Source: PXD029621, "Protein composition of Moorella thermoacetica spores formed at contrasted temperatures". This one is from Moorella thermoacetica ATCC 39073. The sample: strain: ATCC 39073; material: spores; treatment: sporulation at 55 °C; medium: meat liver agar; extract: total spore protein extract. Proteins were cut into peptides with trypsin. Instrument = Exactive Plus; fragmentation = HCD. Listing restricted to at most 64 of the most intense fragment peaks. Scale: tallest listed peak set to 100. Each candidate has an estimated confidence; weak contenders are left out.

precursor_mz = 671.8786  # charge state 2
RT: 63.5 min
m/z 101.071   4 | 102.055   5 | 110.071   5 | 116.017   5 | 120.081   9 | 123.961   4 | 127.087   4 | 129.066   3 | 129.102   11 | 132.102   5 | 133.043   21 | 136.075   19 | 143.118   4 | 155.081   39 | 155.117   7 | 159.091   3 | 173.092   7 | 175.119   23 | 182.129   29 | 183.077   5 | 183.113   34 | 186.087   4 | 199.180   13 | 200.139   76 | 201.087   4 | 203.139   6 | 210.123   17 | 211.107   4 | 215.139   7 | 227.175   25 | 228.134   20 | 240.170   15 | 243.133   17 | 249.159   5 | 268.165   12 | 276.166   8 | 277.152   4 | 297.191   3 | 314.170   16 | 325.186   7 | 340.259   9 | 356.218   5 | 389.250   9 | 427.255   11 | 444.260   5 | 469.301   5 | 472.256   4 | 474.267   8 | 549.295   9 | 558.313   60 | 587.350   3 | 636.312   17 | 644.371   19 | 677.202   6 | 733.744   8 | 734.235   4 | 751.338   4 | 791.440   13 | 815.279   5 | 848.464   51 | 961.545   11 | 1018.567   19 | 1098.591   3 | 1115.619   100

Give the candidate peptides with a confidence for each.
#1 QVPGIGFGLGLER, probability 99%

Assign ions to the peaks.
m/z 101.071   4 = a_1 | 102.055   5 = immonium E | 110.071   5 = n/a | 116.017   5 = n/a | 120.081   9 = immonium F | 123.961   4 = n/a | 127.087   4 = PG-CO internal | 129.066   3 = n/a | 129.102   11 = n/a | 132.102   5 = n/a | 133.043   21 = n/a | 136.075   19 = n/a | 143.118   4 = n/a | 155.081   39 = PG internal | 155.117   7 = n/a | 159.091   3 = n/a | 173.092   7 = n/a | 175.119   23 = y_1 | 182.129   29 = n/a | 183.077   5 = n/a | 183.113   34 = n/a | 186.087   4 = n/a | 199.180   13 = n/a | 200.139   76 = a_2 | 201.087   4 = n/a | 203.139   6 = n/a | 210.123   17 = b_2-H2O | 211.107   4 = b_2-NH3 | 215.139   7 = LE-CO internal | 227.175   25 = n/a | 228.134   20 = b_2 | 240.170   15 = n/a | 243.133   17 = LE internal | 249.159   5 = n/a | 268.165   12 = PGI internal | 276.166   8 = n/a | 277.152   4 = n/a | 297.191   3 = a_3 | 314.170   16 = n/a | 325.186   7 = b_3 | 340.259   9 = n/a | 356.218   5 = n/a | 389.250   9 = n/a | 427.255   11 = n/a | 444.260   5 = n/a | 469.301   5 = n/a | 472.256   4 = PGIGF internal | 474.267   8 = y_4 | 549.295   9 = n/a | 558.313   60 = y_11^2 | 587.350   3 = y_5 | 636.312   17 = n/a | 644.371   19 = y_6 | 677.202   6 = n/a | 733.744   8 = n/a | 734.235   4 = n/a | 751.338   4 = n/a | 791.440   13 = y_7 | 815.279   5 = n/a | 848.464   51 = y_8 | 961.545   11 = y_9 | 1018.567   19 = y_10 | 1098.591   3 = y_11-NH3 | 1115.619   100 = y_11

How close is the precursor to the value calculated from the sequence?
The calculated m/z equals 671.8775; accordingly, the error equals +1.6 ppm.

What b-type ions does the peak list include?
b2 and b3.

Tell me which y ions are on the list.
y1, y4, y5, y6, y7, y8, y9, y10 and y11.